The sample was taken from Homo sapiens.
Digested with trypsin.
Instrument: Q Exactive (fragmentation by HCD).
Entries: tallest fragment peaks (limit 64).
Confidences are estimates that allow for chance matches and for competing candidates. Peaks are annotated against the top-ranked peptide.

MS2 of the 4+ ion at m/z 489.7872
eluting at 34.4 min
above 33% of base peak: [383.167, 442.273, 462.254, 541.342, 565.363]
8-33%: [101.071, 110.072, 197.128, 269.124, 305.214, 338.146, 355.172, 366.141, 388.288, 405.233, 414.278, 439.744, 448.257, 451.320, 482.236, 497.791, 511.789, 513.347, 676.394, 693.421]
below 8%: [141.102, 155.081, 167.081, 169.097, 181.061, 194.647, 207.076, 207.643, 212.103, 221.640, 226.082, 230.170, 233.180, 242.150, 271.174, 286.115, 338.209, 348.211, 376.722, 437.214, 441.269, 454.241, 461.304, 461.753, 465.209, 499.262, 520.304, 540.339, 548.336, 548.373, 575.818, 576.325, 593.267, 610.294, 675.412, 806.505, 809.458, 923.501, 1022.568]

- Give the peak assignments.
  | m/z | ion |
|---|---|
| 451.320 | y1 |
| 565.363 | y2 |
| 693.421 | y3 |
| 806.505 | y4 |
| 442.273 | b1 |
| 221.640 | b1++ |
| 541.342 | b2 |
| 271.174 | b2++ |
| 348.211 | b4++ |
| 376.722 | b5++ |
| 809.458 | b6 |
| 405.233 | b6++ |
| 923.501 | b7 |
| 462.254 | b7++ |
| 1022.568 | b8 |
| 511.789 | b8++ |
| 575.818 | b9++ |
| 548.336 | y2-NH3 |
| 675.412 | y3-H2O |
| 676.394 | y3-NH3 |
| 414.278 | a1 |
| 513.347 | a2 |
| 155.081 | PG internal |
| 197.128 | VP internal |
| 212.103 | PGG internal |
| 242.150 | QI internal |
| 269.124 | PGGG internal |
| 286.115 | GGGN internal |
| 383.167 | PGGGN internal |
| 482.236 | PGGGNV internal |
| 101.071 | Imm-Q |
| 110.072 | Imm-H |
| 305.214 | intact tag |
| 576.325 | b9++ isotope |

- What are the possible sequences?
  [TMTpro]-HVPGGGNVQIQNK[TMTpro]
ID confidence: very strong, 99%
Lower-ranked matches: none

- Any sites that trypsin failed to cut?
  It has none.

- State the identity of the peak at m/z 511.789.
  What appears at m/z 511.789 is b8++, namely the first 8 residues (HVPGGGNV), charge 2+.

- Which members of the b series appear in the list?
  b1, b2, b4, b5, b6, b7, b8 and b9.